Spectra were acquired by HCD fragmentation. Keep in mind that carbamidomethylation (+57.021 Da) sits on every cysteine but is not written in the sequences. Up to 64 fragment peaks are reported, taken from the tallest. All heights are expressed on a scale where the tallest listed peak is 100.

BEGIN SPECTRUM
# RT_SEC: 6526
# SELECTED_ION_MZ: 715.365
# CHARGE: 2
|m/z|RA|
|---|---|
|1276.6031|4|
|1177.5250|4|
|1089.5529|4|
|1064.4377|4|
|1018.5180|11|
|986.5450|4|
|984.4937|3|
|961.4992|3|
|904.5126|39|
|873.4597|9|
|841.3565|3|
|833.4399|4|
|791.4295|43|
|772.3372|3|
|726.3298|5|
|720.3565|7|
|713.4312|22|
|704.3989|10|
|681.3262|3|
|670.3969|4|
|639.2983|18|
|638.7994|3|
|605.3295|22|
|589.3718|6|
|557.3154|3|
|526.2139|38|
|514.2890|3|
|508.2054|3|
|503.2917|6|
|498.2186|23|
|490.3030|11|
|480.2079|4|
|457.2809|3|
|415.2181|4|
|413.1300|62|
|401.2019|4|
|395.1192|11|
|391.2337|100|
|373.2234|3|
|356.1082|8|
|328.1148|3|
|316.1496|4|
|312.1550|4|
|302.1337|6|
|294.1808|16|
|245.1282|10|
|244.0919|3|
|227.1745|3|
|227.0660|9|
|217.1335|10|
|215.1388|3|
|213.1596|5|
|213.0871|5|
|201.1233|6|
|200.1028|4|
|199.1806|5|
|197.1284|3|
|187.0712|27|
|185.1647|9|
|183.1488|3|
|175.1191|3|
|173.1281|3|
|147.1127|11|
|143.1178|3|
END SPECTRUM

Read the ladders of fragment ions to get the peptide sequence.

Precursor (2+) at m/z 715.365: neutral mass 1428.715 Da.

y ladder from the C-terminus, baseline water + proton = 19.018:
y1 147.1127: +128.0949 = K
y2 294.1808: +147.0681 = F
y3 391.2337: +97.0529 = P
y4 490.3030: +99.0693 = V
y5 589.3718: +99.0688 = V
y6 704.3989: +115.0271 = D
y7 791.4295: +87.0306 = S
y8 904.5126: +113.0831 = L/I
Difference between MH+ and the last y ion: 525.21 = a stretch of undetermined residues

b ions, from the N-terminus, starting at a proton (1.007):
b? 227.0660: +226.0587 = a stretch of undetermined residues
b? 356.1082: +129.0422 = E
b? 413.1300: +57.0218 = G
b? 526.2139: +113.0839 = L/I
b? 639.2983: +113.0844 = L/I
b? 726.3298: +87.0315 = S
b? 841.3565: +115.0267 = D

Result: [gap 226.0587]EGLLSDVVPFK, incomplete where a mass is shown. Leu and Ile weigh the same, so both are written L.

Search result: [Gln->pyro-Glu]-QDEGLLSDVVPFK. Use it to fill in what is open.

Gap 226.0587 -> [Gln->pyro-Glu]-QD (226.059)
Whole peptide: calculated 1428.714 Da, measured 1428.715.

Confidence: 0.99
Explained peaks: 147.1127 = y1; 173.1281 = int. LS-CO; 187.0712 = int. EG; 197.1284 = int. VP; 199.1806 = int. LL-CO; 201.1233 = int. LS; 217.1335 = int. PF-CO; 227.0660 = b2; 227.1745 = int. LL; 245.1282 = int. PF; 294.1808 = y2; 302.1337 = int. SDV; 316.1496 = int. LSD; 328.1148 = a3; 356.1082 = b3; 373.2234 = y3-H2O; 391.2337 = y3; 395.1192 = b4-H2O; 401.2019 = int. SDVV; 413.1300 = b4; 415.2181 = int. LSDV; 490.3030 = y4; 498.2186 = a5; 508.2054 = b5-H2O; 526.2139 = b5; 589.3718 = y5; 639.2983 = b6; 704.3989 = y6; 726.3298 = b7; 791.4295 = y7; 841.3565 = b8; 904.5126 = y8